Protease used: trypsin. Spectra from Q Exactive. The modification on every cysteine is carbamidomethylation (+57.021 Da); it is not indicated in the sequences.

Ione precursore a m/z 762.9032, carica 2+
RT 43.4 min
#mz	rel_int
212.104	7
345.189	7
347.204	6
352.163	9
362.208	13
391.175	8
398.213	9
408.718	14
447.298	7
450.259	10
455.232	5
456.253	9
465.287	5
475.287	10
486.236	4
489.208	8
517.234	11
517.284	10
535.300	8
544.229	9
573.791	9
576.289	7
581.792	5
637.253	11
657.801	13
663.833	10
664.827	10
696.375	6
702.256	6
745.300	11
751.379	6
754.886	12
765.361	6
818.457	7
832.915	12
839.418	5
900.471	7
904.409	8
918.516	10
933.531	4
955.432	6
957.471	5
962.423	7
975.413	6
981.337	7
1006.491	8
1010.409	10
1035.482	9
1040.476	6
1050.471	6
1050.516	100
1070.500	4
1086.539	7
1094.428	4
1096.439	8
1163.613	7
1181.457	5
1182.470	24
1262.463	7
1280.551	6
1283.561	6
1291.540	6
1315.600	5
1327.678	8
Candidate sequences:
#1 VVYLPNPTWGNHK, probability 0.99
Modified residues: none; Elemental formula: C72H105N19O18; Calculated mass: 1523.7885 Da; Precursor mass error: +2.2 ppm; Share of listed intensity explained: 29%; Bond coverage: 6 of 12; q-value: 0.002; Protein: Aspartate aminotransferase (CHLRE_09g387726v5, A8J129); Species: Chlamydomonas reinhardtii; Residues the ladder does not order: P5-N6, P7-W9, N11-K13
What each peak is:
m/z 362.208: b3
m/z 398.213: y3
m/z 447.298: a4
m/z 455.232: y4
m/z 475.287: b4
m/z 573.791: y10-NH3++
m/z 663.833: y11++
m/z 839.418: y7
m/z 1050.516: y9
m/z 1163.613: y10